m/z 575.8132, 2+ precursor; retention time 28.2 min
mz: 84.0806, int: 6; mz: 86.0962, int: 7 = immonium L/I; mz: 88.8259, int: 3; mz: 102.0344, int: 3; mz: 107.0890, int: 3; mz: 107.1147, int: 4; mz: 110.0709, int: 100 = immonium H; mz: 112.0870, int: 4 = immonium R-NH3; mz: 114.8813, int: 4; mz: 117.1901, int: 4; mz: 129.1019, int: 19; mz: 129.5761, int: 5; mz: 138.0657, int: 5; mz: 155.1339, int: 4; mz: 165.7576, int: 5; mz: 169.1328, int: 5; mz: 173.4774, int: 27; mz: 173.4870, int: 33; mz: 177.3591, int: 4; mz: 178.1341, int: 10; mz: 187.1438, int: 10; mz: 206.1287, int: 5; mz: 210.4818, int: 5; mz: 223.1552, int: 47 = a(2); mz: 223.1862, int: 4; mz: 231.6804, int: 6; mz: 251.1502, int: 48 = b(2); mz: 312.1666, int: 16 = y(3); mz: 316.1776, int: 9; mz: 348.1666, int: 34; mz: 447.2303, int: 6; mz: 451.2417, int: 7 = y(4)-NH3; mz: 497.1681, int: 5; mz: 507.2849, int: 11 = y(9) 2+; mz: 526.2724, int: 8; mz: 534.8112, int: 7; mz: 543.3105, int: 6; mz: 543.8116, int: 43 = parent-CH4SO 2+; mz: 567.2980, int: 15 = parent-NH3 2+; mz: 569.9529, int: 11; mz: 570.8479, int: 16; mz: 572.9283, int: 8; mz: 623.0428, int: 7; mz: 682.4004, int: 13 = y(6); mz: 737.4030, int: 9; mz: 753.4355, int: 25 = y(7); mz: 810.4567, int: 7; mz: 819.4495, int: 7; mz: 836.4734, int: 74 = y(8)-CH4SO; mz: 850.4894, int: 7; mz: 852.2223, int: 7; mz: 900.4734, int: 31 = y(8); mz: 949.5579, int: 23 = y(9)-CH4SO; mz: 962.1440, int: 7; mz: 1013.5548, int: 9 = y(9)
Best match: HLM[Oxidation]AITRHGV [0.99]
Theoretical neutral mass: 1149.6077 Da
Error: +3.6 ppm
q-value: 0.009
Source protein: DNA-directed RNA polymerase II subunit RPB1 (POLR2A, P24928)
Observed mass: 1149.612 Da
Order taken from the database: I5-R7, H8-V10

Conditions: Species of origin: Homo sapiens. Digestion protocol: none (no protease). For these measurements the instrument was Orbitrap Fusion and fragmentation was done by HCD.